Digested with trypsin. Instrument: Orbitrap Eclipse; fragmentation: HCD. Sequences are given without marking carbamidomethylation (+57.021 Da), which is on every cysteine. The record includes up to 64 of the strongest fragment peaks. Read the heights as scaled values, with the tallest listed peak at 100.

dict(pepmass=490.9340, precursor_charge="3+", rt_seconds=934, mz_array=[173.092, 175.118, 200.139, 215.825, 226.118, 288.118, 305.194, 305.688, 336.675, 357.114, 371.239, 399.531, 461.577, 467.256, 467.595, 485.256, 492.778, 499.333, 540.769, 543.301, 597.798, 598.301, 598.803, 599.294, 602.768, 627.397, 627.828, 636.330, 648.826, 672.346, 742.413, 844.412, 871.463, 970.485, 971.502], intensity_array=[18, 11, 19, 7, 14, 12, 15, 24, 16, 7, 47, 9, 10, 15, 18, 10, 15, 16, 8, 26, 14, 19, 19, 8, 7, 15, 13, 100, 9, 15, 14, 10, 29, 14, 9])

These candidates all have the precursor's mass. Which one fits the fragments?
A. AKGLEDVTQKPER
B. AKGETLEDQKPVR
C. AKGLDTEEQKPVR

Best fit: B
b and y ions with a match: 3 for A, 11 for B and 7 for C.

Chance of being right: 0.99
Annotation: y1 at 175.12; b2 at 200.14; GET internal at 288.12; y5-NH3(2+) at 305.69; y3 at 371.24; y12(3+) at 467.26; y12(3+) M+1 at 467.60; parent-NH3(3+) at 485.26; y8(2+) at 492.78; y4 at 499.33; y9(2+) at 543.30; y5 at 627.40; y11-NH3(2+) at 627.83; y11(2+) at 636.33; y6 at 742.41; b8 at 844.41; y7 at 871.46